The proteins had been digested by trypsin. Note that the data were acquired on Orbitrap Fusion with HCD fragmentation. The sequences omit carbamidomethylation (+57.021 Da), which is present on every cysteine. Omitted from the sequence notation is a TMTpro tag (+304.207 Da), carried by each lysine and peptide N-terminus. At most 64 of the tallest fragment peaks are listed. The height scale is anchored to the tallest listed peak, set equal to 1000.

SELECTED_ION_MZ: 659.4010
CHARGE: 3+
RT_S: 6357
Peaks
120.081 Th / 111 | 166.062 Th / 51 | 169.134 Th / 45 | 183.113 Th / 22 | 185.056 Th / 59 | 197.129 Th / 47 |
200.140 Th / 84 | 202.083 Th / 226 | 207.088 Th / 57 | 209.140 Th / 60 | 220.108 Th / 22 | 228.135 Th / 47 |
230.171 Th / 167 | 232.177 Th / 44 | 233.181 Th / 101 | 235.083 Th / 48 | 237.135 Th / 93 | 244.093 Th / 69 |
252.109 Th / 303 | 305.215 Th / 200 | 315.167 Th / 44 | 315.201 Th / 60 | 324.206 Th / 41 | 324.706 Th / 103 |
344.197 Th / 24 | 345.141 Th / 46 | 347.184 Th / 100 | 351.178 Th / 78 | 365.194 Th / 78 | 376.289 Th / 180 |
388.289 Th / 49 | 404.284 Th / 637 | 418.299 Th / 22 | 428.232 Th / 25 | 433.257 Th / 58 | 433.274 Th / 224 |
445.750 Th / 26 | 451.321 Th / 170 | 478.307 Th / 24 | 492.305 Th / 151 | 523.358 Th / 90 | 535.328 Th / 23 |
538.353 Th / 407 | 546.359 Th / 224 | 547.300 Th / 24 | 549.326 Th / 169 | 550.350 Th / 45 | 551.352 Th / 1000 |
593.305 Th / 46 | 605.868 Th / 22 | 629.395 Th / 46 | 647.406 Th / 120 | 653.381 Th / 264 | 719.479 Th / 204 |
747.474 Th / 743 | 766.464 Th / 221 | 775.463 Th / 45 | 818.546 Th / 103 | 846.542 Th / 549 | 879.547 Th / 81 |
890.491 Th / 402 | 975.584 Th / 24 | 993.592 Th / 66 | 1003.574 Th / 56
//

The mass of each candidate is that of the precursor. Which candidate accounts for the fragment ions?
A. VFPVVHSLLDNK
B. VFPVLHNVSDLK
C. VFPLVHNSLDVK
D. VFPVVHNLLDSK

D, i.e. VFPVVHNLLDSK. Matched ions (b and y): 7 for A, 7 for B, 4 for C and 13 for D.

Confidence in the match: 99%
Annotated peaks: 451.32 (y1); 538.35 (y2); 653.38 (y3); 766.46 (y4); 879.55 (y5); 993.59 (y6); 404.28 (b1); 551.35 (b2); 747.47 (b4); 846.54 (b5); 492.31 (b6^2+); 549.33 (b7^2+); 605.87 (b8^2+); 975.58 (y6-H2O); 376.29 (a1); 523.36 (a2); 719.48 (a4); 818.55 (a5); 169.13 (int. PV-CO); 197.13 (int. PV); 200.14 (int. NL-CO); 209.14 (int. VH-CO); 228.14 (int. NL); 237.14 (int. VH); 252.11 (int. HN); 344.20 (int. FPV); 351.18 (int. VHN); 365.19 (int. HNL); 433.26 (int. PVVH); 547.30 (int. PVVHN); 120.08 (F immonium); 305.22 (intact tag)